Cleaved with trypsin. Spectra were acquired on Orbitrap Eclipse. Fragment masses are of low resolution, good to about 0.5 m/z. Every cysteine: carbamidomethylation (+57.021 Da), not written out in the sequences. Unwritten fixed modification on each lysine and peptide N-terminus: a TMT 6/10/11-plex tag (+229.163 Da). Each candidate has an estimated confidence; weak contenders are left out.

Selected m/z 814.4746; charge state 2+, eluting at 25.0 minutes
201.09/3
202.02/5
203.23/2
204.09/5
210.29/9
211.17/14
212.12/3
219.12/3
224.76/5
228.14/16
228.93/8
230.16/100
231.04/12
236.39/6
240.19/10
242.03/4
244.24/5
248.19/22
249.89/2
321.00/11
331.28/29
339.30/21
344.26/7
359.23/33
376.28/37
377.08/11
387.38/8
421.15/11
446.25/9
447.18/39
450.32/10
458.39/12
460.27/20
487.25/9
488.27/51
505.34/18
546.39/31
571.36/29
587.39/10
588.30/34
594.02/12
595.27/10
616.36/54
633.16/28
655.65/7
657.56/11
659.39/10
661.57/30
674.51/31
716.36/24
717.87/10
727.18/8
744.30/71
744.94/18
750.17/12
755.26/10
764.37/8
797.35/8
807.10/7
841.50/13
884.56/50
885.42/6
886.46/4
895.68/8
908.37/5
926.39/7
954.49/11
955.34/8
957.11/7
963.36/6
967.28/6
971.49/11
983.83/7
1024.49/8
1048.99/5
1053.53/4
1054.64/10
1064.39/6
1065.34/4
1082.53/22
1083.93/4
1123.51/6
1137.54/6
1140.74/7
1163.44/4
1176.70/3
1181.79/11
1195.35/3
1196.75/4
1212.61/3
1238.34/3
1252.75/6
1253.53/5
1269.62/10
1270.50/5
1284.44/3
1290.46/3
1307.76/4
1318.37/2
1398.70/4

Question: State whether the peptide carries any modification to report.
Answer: No, none.

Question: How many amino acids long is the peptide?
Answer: The peptide has 10 residues.

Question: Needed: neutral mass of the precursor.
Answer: With 1.00728 as the proton mass, (m/z − 1.00728) × 2 = 1626.935 Da.

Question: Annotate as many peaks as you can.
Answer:
376.28 → y1
447.18 → y2
546.39 → y3
674.51 → y4
884.56 → y6
1140.74 → y8
1269.62 → y9
359.23 → b1
488.27 → b2
616.36 → b3
744.30 → b4
841.50 → b5
954.49 → b6
1082.53 → b7
1181.79 → b8
331.28 → a1
460.27 → a2
588.30 → a3
716.36 → a4
377.08 → y1+i
885.42 → y6+i
955.34 → b6+i
1270.50 → y9+i

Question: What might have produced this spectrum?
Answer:
1. EEQQPLQVAK | very strong, 99%

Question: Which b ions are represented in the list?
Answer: b1, b2, b3, b4, b5, b6, b7 and b8.